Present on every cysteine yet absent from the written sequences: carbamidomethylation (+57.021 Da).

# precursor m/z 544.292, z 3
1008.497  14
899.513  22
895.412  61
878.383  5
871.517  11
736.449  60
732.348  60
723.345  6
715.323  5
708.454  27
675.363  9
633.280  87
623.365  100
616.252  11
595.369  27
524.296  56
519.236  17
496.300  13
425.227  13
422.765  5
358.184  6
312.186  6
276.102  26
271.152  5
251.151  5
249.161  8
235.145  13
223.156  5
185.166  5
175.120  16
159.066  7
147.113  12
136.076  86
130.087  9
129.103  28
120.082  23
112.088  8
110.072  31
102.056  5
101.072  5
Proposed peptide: RNPGVVIYVNSRPC
Estimated confidence: 99%
Theoretical neutral mass: 1629.8409 Da
Matched intensity: 79%
Protein's organism: Homo sapiens
Measured neutral mass: 1629.854 Da
Order not shown by the fragments: R1-N2, P3-G4, S11-R12, P13-C14
Marked peaks:
y2	276.102
y4	519.236
y5	633.280
y6	732.348
y7	895.412
y8	1008.497
b2	271.152
b4	425.227
b5	524.296
b6	623.365
b6 2+	312.186
b7	736.449
b8	899.513
y5-NH3	616.252
y6-NH3	715.323
y7-NH3	878.383
a5	496.300
a6	595.369
a7	708.454
a8	871.517
NSR internal	358.184
imm. R-NH3	112.088
imm. Y	136.076

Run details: The material is from Homo sapiens. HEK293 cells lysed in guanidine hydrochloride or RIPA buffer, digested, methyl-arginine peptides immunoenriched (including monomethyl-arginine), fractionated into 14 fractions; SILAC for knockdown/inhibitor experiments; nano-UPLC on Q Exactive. Experimental condition: strain: HEK293; material: cells; fraction: 12. Ion dissociation was performed by HCD.